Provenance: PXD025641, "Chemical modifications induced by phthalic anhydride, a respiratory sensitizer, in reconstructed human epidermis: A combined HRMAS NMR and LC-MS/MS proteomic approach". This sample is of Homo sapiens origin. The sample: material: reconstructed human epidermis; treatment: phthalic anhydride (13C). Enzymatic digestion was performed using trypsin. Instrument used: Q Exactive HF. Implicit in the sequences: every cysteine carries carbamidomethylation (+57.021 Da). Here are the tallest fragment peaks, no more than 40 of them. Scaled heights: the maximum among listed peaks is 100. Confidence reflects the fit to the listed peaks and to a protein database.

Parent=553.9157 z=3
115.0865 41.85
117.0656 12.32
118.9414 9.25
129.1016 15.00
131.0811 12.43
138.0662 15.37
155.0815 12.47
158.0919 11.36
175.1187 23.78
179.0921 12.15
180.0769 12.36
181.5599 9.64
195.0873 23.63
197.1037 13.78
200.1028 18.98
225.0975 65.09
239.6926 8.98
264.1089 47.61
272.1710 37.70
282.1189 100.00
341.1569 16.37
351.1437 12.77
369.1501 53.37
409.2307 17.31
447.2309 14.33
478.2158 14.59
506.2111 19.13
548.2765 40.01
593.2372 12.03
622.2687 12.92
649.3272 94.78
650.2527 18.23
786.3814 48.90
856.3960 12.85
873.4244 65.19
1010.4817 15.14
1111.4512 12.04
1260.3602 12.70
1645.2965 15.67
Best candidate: SGHSGSHHSHTTSQGR
P(correct): 99%
Elemental formula: C64H98N28O25 | Error: -0.3 ppm | Intensity explained: 71% | Protein: Filaggrin (FLG, P20930) | Measured neutral mass: 1658.725 Da
Ions assigned:
117.0656 → a2
158.0919 → y1-NH3
175.1187 → y1
195.0873 → internal-GH
197.1037 → internal-HS-CO
225.0975 → internal-HS
264.1089 → b3-H2O
282.1189 → b3
341.1569 → a4
351.1437 → b4-H2O
369.1501 → b4
447.2309 → y4
506.2111 → b10++
548.2765 → y5
622.2687 → a7
649.3272 → y6
650.2527 → b7
786.3814 → y7
856.3960 → y8-NH3
873.4244 → y8
1010.4817 → y9